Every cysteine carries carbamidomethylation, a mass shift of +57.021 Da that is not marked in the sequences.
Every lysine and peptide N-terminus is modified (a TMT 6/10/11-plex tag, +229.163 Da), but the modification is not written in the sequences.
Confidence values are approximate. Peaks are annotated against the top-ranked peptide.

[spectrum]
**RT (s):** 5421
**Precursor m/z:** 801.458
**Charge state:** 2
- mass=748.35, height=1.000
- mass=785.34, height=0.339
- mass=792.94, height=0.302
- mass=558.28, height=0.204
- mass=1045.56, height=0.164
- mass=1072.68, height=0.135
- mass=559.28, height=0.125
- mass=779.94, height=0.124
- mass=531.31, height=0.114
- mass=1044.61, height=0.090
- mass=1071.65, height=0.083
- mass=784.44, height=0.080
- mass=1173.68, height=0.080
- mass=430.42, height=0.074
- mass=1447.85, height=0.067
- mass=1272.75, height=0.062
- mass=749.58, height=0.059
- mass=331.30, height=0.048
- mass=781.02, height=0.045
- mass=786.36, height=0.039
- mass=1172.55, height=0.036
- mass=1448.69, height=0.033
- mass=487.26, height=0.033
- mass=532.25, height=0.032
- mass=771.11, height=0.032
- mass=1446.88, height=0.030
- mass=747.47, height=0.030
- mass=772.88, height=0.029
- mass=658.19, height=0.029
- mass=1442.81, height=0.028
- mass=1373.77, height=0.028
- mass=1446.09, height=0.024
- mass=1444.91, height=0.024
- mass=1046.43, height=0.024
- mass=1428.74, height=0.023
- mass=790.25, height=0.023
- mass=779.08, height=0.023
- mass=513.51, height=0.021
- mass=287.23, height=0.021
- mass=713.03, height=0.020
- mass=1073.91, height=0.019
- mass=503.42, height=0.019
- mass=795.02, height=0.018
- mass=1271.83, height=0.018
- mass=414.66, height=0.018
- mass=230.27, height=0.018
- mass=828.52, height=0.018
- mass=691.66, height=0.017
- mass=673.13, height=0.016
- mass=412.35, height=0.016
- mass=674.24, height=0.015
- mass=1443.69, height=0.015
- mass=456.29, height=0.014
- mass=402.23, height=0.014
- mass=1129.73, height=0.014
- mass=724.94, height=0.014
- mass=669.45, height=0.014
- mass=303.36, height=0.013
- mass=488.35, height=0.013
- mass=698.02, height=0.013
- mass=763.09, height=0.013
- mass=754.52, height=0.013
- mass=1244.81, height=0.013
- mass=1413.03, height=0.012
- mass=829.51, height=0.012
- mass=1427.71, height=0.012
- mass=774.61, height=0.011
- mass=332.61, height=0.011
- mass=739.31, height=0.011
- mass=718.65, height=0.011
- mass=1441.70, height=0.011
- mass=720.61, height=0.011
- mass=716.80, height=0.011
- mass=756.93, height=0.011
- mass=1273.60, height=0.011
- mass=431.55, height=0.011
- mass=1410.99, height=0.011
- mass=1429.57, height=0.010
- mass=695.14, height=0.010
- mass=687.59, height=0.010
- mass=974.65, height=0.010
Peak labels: y4+ 487.26 | y5+ 558.28 | y10+ 1071.65 | y11+ 1172.55 | b1+ 331.30 | b2+ 430.42 | b3+ 531.31 | b8+ 1044.61 | b3-H2O+ 513.51 | prec-H2O++ 792.94 | b2+ 13C 431.55 | y4+ 13C 488.35 | b3+ 13C 532.25
Suggested sequence: TVTPSLTDAQALR [secure]
PTMs: only the fixed ones; Elemental formula: C66[13C]4H121N18[15N]O23; Matched intensity: 25%; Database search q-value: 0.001; Protein match: DNA replication licensing factor MCM6 (PAPYR_5824, A0ABQ8UM58); Residues: 92-104; Taxon: Paratrimastix pyriformis; Observed mass: 1600.901 Da; Order not shown by the fragments: P4-D8, Q10-R13

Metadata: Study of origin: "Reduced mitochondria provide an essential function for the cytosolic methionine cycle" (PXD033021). In terms of species, the sample is from Paratrimastix pyriformis. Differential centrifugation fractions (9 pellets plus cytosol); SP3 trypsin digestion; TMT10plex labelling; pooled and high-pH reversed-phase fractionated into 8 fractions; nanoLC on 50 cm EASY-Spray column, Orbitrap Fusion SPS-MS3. Experimental condition: material: cells; tmt channels: differential centrifugation subcellular fractions (LOPIT). The digest was prepared with trypsin. Acquisition details: instrument Orbitrap Fusion, fragmentation CID. MS2 resolution: low (0.5 m/z tolerance).